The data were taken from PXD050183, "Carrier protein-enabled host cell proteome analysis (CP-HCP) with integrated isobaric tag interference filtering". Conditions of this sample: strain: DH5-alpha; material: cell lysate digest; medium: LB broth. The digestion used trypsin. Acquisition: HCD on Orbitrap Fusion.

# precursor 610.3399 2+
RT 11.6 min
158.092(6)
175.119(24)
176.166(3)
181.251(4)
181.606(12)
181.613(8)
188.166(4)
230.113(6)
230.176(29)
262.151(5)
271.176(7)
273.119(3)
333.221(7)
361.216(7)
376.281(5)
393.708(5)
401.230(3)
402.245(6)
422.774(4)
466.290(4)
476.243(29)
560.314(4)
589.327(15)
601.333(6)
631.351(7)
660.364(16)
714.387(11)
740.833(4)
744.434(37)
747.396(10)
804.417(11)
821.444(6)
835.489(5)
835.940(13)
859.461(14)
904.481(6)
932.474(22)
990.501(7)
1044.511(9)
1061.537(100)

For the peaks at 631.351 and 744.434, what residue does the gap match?
The gap is 113.083, which matches leucine or isoleucine (L/I), residue mass 113.084.

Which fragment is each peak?
158.092 (y1-NH3); 175.119 (y1); 271.176 (y2-NH3); 273.119 (internal SGQ); 333.221 (a1); 361.216 (b1); 476.243 (b2); 560.314 (y5); 589.327 (b3); 601.333 (precursor-H2O 2+); 631.351 (y6); 660.364 (b4); 744.434 (y7); 747.396 (b5); 804.417 (b6); 859.461 (y8); 904.481 (a7); 932.474 (b7)

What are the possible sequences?
(tmt)-MDLASGQIR (prob. 0.99)

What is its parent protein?
Tol-Pal system protein TolB (tolB, P0A857), residues 273 to 281.